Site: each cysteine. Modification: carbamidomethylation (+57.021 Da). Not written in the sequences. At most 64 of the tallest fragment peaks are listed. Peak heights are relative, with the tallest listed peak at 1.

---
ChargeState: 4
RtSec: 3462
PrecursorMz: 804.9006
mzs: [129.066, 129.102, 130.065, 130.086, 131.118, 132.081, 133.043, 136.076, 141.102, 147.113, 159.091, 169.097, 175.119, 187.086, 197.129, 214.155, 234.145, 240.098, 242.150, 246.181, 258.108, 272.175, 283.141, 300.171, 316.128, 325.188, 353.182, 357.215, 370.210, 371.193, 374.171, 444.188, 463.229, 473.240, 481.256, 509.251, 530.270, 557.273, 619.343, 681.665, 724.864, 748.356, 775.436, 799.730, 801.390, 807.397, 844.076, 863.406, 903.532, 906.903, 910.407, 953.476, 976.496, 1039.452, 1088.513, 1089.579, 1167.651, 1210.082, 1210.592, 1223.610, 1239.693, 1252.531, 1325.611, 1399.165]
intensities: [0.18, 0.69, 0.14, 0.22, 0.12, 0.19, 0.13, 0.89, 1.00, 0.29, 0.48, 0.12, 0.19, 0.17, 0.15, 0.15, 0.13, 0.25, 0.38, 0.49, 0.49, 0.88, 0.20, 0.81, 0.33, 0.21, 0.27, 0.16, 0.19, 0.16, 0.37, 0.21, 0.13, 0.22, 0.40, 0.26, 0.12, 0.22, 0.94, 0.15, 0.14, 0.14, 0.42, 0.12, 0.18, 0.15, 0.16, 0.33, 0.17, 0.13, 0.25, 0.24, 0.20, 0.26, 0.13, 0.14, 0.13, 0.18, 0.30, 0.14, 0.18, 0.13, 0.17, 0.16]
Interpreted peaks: 129.102 y1-H2O+ | 130.086 y1-NH3+ | 133.043 immonium C(cam) | 136.076 immonium Y | 147.113 y1+ | 159.091 immonium W | 246.181 y2+ | 272.175 a2+ | 300.171 b2+ | 353.182 internal EQI-H2O | 357.215 y3-H2O+ | 370.210 internal QIQ | 371.193 internal EQI | 374.171 internal PFE | 444.188 internal WEQ | 463.229 internal PDLH | 473.240 internal VPFE | 557.273 b4+ | 619.343 y5+ | 775.436 y7+ | 903.532 y8+ | 1167.651 y10+ | 1210.082 y21++ | 1210.592 y21++ 13C
Peptide: IWEQIQPDLHTNDECVATYKGVPFEVK
ID confidence: high
Theoretical neutral mass: 3215.5598 Da
Precursor error: +4.2 ppm
Share of listed intensity explained: 51%
Neutral mass: 3215.573 Da

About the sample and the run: The sample was prepared from Homo sapiens. Enzyme used for proteolysis: trypsin. Fragmentation = HCD.